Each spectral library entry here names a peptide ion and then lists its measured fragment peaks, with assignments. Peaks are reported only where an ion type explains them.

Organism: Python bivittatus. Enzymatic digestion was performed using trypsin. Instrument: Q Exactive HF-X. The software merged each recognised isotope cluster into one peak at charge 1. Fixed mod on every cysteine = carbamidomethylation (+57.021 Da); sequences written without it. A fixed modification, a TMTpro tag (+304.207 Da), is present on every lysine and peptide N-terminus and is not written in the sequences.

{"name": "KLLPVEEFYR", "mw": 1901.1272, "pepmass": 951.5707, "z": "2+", "Mz": [136.076, 175.119, 305.214, 485.250, 614.293, 709.520, 737.517, 743.335, 850.600, 935.687, 939.456, 963.684, 1052.541, 1159.808, 1165.625, 1288.848, 1417.889, 1564.958, 1902.134], "I": [12, 76, 46, 42, 55, 11, 52, 10, 42, 13, 74, 80, 29, 16, 50, 31, 46, 26, 999], "label": ["immonium Y", "y1+", "whole tag", "y3+", "y4+", "a1+", "b1+", "y5+", "b2+", "a3+", "y7+", "b3+", "y8+", "b5+", "y9+", "b6+", "b7+", "b8+", "p+"]}
Confidence in the match: 99%